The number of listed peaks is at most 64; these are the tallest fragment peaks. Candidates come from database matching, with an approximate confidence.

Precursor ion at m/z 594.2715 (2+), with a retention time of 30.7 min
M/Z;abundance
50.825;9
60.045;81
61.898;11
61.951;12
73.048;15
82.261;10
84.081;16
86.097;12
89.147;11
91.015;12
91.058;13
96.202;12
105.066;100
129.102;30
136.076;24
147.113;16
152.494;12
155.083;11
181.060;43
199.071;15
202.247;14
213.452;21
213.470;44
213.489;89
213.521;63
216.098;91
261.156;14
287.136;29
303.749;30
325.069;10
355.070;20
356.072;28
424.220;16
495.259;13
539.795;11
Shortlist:
1) SQAYQDAYNK [near certain, 99%]
PTMs: none; Formula: C51H74N14O19; Matched intensity: 36%; Bonds covered: 6 of 9; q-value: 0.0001; Precursor neutral mass: 1186.528 Da; Stretches of unproven order: S1-Q2, Y4-D6
Fragment annotation:
mz,ion
216.098,b2
60.045,a1
129.102,y1-H2O
287.136,b3
136.076,Y immonium
84.081,K-NH3 immonium
147.113,y1
424.220,y3
199.071,b2-NH3
261.156,y2
495.259,y4

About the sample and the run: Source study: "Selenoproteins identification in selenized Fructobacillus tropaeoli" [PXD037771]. The material is from Fructobacillus tropaeoli. Conditions of this sample: strain: CRL 2034; material: cell-free extract; medium: MRSf; time: 24 h growth; extract: size-exclusion chromatography selenium peak fraction, trypsin digest. Protease used: trypsin. Acquisition details: instrument Q Exactive HF, fragmentation HCD.